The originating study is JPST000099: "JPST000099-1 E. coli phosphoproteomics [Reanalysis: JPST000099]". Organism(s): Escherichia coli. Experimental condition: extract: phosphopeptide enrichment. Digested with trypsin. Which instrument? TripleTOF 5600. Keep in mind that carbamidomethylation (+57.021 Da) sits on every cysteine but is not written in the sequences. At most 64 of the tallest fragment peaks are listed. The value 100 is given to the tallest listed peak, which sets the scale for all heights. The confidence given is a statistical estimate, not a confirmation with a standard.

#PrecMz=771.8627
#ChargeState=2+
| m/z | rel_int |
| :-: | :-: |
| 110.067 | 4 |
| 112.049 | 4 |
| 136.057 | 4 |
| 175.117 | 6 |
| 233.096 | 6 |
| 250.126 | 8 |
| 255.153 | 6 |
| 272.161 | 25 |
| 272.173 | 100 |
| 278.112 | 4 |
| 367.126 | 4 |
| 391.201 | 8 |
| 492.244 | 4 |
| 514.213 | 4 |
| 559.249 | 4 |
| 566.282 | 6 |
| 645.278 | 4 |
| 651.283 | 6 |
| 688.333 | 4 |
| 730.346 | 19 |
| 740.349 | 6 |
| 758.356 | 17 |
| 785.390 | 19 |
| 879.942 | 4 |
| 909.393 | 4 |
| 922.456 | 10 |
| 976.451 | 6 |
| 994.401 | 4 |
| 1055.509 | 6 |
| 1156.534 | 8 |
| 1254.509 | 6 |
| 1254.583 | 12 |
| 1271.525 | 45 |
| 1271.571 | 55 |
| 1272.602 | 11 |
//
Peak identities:
- 175.12: y1 +R
- 272.17: y2 +P
- 688.33: y6
- 785.39: y7 +P
- 922.46: y8 +H
- 278.11: b2 +NY
- 391.20: b3 +L
- 492.24: b4 +T
- 758.36: b6 +EH
- 1156.53: b10
- 1271.57: b11 +D
- 740.35: b6-H2O
- 1254.51: b11-NH3
Ranking:
- NYLTEHPEATDPR	0.99
Mods: none | Intensity explained: 56% | Bonds covered: 9 of 12 | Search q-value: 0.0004 | Protein match: D-tagatose-1,6-bisphosphate aldolase subunit GatY (gatY, Q8X4R2) | Organism: Escherichia coli | Observed mass: 1541.711 Da | Residues the ladder does not order: N1-Y2, E8-T10